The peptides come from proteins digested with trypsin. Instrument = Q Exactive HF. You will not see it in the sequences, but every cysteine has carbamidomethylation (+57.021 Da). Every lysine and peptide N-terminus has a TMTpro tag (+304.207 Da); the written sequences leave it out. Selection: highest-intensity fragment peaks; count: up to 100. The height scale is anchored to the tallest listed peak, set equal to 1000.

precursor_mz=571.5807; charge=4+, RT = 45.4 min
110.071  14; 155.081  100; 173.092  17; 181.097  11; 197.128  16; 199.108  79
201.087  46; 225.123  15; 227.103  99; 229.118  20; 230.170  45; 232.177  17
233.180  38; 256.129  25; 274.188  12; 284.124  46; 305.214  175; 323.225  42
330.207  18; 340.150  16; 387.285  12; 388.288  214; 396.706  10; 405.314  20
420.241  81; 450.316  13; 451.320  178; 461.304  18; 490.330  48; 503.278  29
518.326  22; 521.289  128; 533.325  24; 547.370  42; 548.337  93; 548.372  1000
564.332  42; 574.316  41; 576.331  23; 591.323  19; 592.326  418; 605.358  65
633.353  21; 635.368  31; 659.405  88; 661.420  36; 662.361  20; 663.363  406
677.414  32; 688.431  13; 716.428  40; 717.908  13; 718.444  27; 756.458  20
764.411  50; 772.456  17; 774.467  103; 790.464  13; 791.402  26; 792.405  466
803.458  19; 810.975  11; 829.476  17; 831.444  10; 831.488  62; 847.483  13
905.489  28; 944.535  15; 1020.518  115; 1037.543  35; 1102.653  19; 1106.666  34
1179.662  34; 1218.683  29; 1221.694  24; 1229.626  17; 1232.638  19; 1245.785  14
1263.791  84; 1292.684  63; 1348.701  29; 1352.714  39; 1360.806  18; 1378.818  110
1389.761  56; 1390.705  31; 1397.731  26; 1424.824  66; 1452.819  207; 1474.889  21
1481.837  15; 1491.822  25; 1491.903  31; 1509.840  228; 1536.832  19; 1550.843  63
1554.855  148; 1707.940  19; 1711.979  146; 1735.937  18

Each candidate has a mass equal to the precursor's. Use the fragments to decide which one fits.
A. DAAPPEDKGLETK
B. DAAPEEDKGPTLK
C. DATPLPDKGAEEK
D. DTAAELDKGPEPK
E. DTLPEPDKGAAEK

D fits best. In terms of matched b and y ions, the counts are 2 for A, 2 for B, 4 for C, 19 for D and 3 for E.

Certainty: 99%
Identified fragments: 155.081 (internal GP) | 173.092 (internal TA) | 199.108 (internal PE-CO) | 201.087 (internal AE) | 227.103 (internal PE) | 229.118 (internal LD) | 284.124 (internal GPE) | 305.214 (whole tag) | 330.207 (y3-H2O(2+)) | 420.241 (b1) | 451.320 (y1) | 490.330 (internal KG) | 503.278 (b2-H2O) | 521.289 (b2) | 548.337 (internal DK) | 548.372 (y2) | 564.332 (a3) | 574.316 (b3-H2O) | 592.326 (b3) | 605.358 (internal DKG) | 635.368 (a4) | 659.405 (y3-H2O) | 661.420 (internal LDK) | 663.363 (b4) | 677.414 (y3) | 716.428 (internal KGPE) | 717.908 (b8-H2O(2+)) | 718.444 (internal LDKG) | 756.458 (y4-H2O) | 764.411 (a5) | 774.467 (y4) | 790.464 (internal ELDK) | 792.405 (b5) | 810.975 (y9(2+)) | 831.488 (y5) | 905.489 (b6) | 1020.518 (b7) | 1245.785 (y6-H2O) | 1263.791 (y6) | 1360.806 (y7-H2O) | 1378.818 (y7) | 1424.824 (a8) | 1452.819 (b8) | 1481.837 (a9) | 1491.822 (b9-H2O) | 1491.903 (y8) | 1509.840 (b9) | 1707.940 (a11) | 1735.937 (b11)